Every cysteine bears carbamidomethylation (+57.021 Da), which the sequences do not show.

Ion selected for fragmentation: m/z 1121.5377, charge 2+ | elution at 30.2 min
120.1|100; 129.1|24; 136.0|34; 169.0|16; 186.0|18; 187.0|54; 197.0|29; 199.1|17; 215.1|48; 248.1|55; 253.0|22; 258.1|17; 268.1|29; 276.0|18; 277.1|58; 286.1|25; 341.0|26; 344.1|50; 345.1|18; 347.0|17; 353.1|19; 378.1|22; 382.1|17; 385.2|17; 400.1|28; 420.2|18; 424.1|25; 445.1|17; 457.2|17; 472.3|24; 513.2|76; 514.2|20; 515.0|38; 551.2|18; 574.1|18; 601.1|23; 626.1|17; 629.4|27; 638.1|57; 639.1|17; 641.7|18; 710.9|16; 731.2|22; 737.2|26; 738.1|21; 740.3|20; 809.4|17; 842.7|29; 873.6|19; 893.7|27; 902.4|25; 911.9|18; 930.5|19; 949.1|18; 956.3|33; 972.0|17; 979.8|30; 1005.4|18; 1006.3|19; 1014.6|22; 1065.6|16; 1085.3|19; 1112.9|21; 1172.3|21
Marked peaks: {"y2 +TK": 248.1, "y4 +GD": 420.2, "y5 +M": 551.2, "y6 +S": 638.1, "y7 +V": 737.2, "y19²⁺": 1014.6, "b2 +DV": 215.1, "b3 +E": 344.1, "b4 +L": 457.2, "b9": 1005.4, "y1-H2O": 129.1, "b2-H2O": 197.0, "a2": 187.0, "imm(F)": 120.1, "y6 13C": 639.1}
Candidates, best first:
1. DVELTFGKDWGSVAVSMGDTK - 99%
Elemental formula: C98H152N24O34S
Calculated monoisotopic mass: 2241.0623 Da
Precursor mass error: -0.7 ppm
Backbone bonds with an ion: 9 of 20
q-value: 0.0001
Taxon: Drosophila melanogaster
Precursor neutral mass: 2241.061 Da
Order not shown by the fragments: D1-V2, T5-D9, W10-A14, G18-D19, T20-K21

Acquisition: The study covers Drosophila melanogaster and Homo sapiens. Recorded for this sample: strain: S2. Digestion protease: trypsin. Instrument = Orbitrap Fusion. Low-resolution MS/MS; allow 0.5 m/z on fragment masses.